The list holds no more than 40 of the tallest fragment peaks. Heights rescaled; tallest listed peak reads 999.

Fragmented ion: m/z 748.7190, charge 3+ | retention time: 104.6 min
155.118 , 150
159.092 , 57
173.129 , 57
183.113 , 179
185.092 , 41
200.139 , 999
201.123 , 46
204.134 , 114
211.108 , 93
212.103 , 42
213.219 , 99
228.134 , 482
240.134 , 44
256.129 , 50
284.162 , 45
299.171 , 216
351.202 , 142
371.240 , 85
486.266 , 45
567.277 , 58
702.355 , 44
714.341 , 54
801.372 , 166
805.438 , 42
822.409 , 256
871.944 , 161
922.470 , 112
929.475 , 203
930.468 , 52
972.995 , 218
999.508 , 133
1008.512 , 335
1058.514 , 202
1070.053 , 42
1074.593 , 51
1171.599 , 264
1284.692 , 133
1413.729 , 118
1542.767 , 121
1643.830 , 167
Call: NLATTVTEEILEKSFSEFGK picked at isotope +1, high
Modified residues: none | Molecular formula: C100H159N23O35 | Calculated mass: 2242.1369 Da | Intensity explained: 85% | Bonds covered: 16 of 19 | Source protein: Heterogeneous nuclear ribonucleoprotein R (HNRNPR, O43390) | Location: 347-366 | Taxon: Homo sapiens | Observed mass: 2243.135 Da (M+1 peak)
Fragment annotation:
204.13 → y2
351.20 → y3
567.28 → y5
714.34 → y6
801.37 → y7
929.48 → y8
1058.51 → y9
1171.60 → y10
1284.69 → y11
1413.73 → y12
1542.77 → y13
1643.83 → y14
822.41 → y14 2+
871.94 → y15 2+
922.47 → y16 2+
973.00 → y17 2+
1008.51 → y18 2+
228.13 → b2
299.17 → b3
999.51 → y18-H2O 2+
211.11 → b2-NH3
200.14 → a2
173.13 → int(TV-CO)
183.11 → int(TV-H2O)
201.12 → int(TV)

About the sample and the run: The sample was prepared from Homo sapiens. Experimental condition: material: lung tissue; clinical group: lung adenocarcinoma tumor; method: nanoLC-MS/MS, Q Exactive Plus, data-dependent, label-free. Digestion of the proteins employed trypsin. The fragmentation method was HCD.